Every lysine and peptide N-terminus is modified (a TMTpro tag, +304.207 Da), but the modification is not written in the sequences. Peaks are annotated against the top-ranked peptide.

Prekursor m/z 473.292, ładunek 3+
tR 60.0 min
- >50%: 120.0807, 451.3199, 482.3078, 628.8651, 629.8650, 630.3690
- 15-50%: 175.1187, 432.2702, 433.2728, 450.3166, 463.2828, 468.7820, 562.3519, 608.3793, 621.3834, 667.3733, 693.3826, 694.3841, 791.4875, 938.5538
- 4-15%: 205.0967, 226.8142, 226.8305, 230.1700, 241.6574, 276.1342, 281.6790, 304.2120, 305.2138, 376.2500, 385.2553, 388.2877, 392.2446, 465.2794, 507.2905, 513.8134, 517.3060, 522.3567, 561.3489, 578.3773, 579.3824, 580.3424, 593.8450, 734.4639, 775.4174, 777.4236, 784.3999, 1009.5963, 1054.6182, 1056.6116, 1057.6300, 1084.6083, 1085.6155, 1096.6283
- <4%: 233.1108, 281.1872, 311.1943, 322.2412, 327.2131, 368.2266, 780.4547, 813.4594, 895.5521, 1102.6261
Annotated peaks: 120.0807 -> imm. F, 175.1187 -> y1, 241.6574 -> y4^2, 276.1342 -> int(AFG), 305.2138 -> whole tag, 311.1943 -> y5-NH3^2, 327.2131 -> int(GIR), 368.2266 -> y3-NH3, 376.2500 -> y6^2, 385.2553 -> y3, 392.2446 -> b1, 463.2828 -> b2, 465.2794 -> y4-NH3, 468.7820 -> b6^2, 482.3078 -> y4, 513.8134 -> y9^2, 517.3060 -> b7^2, 621.3834 -> y5-NH3, 667.3733 -> b4, 734.4639 -> y6-NH3, 780.4547 -> b5, 791.4875 -> y7-NH3, 938.5538 -> y8-NH3, 1009.5963 -> y9-NH3
Proposed peptide: SAFGIRPPLR - 99%
Chemical formula: C59[13C]7H109N17[15N]2O15
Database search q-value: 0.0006
Measured neutral mass: 1416.854 Da
Residues whose order the peaks leave open: F3-G4, P8-L9

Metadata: Peptides were generated by digestion with trypsin. Run on Orbitrap Fusion Lumos.